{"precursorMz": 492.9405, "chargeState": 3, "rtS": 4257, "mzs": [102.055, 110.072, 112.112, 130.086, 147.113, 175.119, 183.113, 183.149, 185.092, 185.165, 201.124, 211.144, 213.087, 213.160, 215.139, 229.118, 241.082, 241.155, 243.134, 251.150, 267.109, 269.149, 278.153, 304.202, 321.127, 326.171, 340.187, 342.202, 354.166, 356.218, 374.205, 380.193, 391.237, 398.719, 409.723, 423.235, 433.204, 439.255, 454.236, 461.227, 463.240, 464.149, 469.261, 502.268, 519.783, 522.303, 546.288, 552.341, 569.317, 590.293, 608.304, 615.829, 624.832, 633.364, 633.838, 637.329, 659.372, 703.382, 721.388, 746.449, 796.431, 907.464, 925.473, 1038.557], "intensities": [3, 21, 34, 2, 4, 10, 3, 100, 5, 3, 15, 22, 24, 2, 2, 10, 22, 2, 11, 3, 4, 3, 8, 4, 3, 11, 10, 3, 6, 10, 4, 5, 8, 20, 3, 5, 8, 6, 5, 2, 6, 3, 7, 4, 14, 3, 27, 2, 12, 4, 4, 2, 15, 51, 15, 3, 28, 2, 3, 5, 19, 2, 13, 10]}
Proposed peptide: (+26)-ALEVLEHLLEER (0.75)
Observed mass: 1475.800 Da
Matched peaks: 175.119 is y1 +R | 433.204 is y3 +EE | 546.288 is y4 +L | 659.372 is y5 +L | 796.431 is y6 +H | 398.719 is y6^2+ | 925.473 is y7 +E | 463.240 is y7^2+ | 1038.557 is y8 +L | 519.783 is y8^2+ | 569.317 is y9^2+ +V | 633.838 is y10^2+ +E | 211.144 is b2 +(+26)-AL | 340.187 is b3 +E | 439.255 is b4 +V | 552.341 is b5 +L | 409.723 is b7^2+ +EH | 907.464 is y7-H2O | 454.236 is y7-H2O^2+ | 624.832 is y10-H2O^2+ | 183.149 is a2 | 185.165 is int(VL-CO) | 201.124 is int(EV-CO) | 213.160 is int(VL) | 215.139 is int(LE-CO) | 229.118 is int(EV) | 243.134 is int(LE) | 251.150 is int(HL) | 267.109 is int(EH) | 342.202 is int(LEV) | 356.218 is int(LLE) | 380.193 is int(LEH) | 102.055 is immonium E | 110.072 is immonium H

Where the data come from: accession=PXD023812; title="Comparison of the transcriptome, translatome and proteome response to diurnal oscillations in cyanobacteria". The sample analysed here came from Synechocystis sp. PCC 6803 substr. GT-I. Sample details: strain: PCC 6803 substrain GT-I; material: cells; medium: BG-11; setting: turbidostat photobioreactor, artificial day-night light regime, 7% CO2. Proteins were cut into peptides with trypsin. Setup: Q Exactive HF, HCD.